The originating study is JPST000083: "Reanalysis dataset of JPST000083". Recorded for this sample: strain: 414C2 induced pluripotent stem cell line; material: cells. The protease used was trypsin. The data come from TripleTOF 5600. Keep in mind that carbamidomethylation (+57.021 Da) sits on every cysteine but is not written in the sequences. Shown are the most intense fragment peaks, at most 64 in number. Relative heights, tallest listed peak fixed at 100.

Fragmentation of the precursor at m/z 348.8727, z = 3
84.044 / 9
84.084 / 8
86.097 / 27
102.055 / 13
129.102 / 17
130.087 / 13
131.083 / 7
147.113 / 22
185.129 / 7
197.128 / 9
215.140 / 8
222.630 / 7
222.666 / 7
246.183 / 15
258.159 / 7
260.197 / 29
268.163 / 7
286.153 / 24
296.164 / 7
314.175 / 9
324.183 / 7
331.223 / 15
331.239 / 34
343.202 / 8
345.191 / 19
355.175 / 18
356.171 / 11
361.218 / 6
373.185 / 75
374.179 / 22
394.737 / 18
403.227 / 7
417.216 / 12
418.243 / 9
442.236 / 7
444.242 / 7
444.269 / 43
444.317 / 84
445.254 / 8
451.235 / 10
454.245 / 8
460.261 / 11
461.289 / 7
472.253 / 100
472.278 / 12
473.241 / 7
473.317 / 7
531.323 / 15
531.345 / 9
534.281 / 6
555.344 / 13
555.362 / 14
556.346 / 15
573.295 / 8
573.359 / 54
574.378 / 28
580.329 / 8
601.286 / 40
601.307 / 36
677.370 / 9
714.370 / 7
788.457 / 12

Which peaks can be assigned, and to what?
472.25 b_4+; 444.32 y_4+; 373.19 b_3+; 573.36 y_5+; 601.29 b_5+; 331.24 y_3+; 260.20 y_2+; 86.10 imm. L/I; 286.15 b_2+; 147.11 y_1+; 345.19 a_3+; 355.18 b_3-H2O+; 129.10 y_1-H2O+; 102.06 imm. E; 555.34 y_5-H2O+; 130.09 y_1-NH3+; 84.04 imm. E-H2O; 343.20 precursor-NH3+++; 454.25 b_4-H2O+; 714.37 b_6+; 222.67 y_4++; 185.13 LA internal; 258.16 a_2+

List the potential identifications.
{"RESVELALK": "99%"}

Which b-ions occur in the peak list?
b2, b3, b4, b5 and b6.